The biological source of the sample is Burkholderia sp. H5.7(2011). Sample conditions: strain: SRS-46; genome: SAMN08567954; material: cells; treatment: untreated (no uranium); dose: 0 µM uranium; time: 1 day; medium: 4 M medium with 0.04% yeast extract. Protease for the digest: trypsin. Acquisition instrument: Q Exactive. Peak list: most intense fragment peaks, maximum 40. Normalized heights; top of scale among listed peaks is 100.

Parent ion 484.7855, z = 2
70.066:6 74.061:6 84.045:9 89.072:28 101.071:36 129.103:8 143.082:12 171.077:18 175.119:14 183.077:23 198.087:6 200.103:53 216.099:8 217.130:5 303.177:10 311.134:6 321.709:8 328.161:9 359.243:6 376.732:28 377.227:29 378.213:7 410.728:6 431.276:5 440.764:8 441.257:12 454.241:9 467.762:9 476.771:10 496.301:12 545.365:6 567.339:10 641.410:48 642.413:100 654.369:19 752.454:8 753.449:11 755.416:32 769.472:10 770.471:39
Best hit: AQQPLKGAR
Assignment confidence: 99%
Modifications: none; Chemical formula: C41H73N15O12; Bond coverage: 5 of 8; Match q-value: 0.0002
Fragment annotation:
imm(P)	70.066
imm(Q-NH3)	84.045
imm(Q)	101.071
y1	175.119
b2-NH3	183.077
b2	200.103
y3	303.177
b3-NH3	311.134
b3	328.161
y4	431.276
y6	641.410
y7	769.472